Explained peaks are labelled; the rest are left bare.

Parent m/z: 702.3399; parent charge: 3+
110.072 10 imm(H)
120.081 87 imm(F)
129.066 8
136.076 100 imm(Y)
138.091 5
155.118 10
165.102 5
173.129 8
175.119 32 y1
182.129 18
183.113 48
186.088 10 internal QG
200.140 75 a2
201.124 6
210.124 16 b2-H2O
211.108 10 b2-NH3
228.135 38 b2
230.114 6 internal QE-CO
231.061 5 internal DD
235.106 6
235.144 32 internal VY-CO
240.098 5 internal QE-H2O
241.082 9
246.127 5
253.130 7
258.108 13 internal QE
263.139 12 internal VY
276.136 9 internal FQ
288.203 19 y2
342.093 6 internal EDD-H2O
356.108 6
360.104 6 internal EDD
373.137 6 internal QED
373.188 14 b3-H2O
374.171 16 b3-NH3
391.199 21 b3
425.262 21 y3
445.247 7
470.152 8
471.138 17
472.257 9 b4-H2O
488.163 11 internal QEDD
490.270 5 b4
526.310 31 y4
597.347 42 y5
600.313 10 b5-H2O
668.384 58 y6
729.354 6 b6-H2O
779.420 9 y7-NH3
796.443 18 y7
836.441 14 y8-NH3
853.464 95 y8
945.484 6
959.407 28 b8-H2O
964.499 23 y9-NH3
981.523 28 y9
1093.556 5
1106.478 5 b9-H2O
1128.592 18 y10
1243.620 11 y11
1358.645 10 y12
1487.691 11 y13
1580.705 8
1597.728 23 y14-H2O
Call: QVYVQEDDFQGQAATHIR
Estimated confidence: confident
Lower-ranked matches: nothing close
Calculated mass: 2103.9974 Da
Precursor error: +0.2 ppm
Backbone bonds with an ion: 16 of 17
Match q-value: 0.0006
Neutral mass: 2103.998 Da
Residues whose order the peaks leave open: Q1-V2

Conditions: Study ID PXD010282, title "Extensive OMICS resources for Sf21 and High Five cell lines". Species listed for the study: Spodoptera frugiperda and Trichoplusia ni. The sample: strain: Sf21; material: cells; extract: tryptic peptides, high pH reversed-phase prefractionated; method: MaxQuant Andromeda peak list, HCD FTMS. Proteolysis: trypsin. Note that fragments of known charge are reported as if singly charged.